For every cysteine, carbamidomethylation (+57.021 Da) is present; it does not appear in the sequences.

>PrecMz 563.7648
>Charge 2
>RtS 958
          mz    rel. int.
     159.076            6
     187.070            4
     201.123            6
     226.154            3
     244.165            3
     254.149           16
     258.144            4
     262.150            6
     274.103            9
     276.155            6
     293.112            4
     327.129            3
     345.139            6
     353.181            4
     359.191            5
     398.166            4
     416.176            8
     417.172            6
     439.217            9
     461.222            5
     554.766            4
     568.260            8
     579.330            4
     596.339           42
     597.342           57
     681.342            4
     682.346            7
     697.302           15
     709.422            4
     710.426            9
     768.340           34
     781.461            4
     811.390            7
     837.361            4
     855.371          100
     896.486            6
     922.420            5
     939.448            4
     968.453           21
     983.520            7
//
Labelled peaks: 276.155 y2, 439.217 y3, 568.260 y4, 697.302 y5, 768.340 y6, 855.371 y7, 968.453 y8, 159.076 b2, 359.191 b4, 258.144 y2-18, 837.361 y7-18, 254.149 b3-18, 244.165 a3, 201.123 internal IS, 293.112 internal EY
Plausible peptides:
* GTISAEEYEK: very high, 99%
Molecular formula: C48H75N11O20
Explained intensity: 52%
Bond coverage: 7 of 9
Protein match: 5-methyltetrahydropteroyltriglutamate--homocysteine methyltransferase (MET6, P05694)
Protein positions: 463-472

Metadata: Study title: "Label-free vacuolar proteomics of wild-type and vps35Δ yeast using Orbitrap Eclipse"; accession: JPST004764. The sample originates from Saccharomyces cerevisiae. Recorded for this sample: strain: BY4741; material: isolated vacuoles; genotype: vps35 deletion; time: stationary phase. Digestion enzyme: trypsin. Spectra were recorded on Orbitrap Eclipse using HCD fragmentation.